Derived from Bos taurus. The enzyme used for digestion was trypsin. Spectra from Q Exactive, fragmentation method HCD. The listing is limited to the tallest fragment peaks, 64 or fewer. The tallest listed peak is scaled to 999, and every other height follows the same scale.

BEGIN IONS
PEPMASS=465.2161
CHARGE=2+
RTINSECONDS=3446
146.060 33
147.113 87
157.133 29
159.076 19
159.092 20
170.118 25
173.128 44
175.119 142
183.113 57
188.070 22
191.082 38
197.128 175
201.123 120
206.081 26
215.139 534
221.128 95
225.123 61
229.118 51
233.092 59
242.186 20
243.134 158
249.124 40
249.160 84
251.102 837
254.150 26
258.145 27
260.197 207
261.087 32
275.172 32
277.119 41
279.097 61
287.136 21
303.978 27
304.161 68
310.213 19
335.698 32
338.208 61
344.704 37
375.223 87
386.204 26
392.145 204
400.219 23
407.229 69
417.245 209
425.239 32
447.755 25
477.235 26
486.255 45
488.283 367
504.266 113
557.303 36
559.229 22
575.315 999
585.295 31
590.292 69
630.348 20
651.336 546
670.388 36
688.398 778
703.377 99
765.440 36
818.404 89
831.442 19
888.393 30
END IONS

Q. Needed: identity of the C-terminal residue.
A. That is lysine (K).

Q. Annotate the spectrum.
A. 147.113 y1+, 260.197 y2+, 375.223 y3+, 504.266 y4+, 651.336 y5+, 279.097 b2+, 242.186 y2-H2O+, 486.255 y4-H2O+, 261.087 b2-H2O+, 251.102 a2+, 392.145 internal FED

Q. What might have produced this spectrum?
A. DYFEDLK (high, 99%)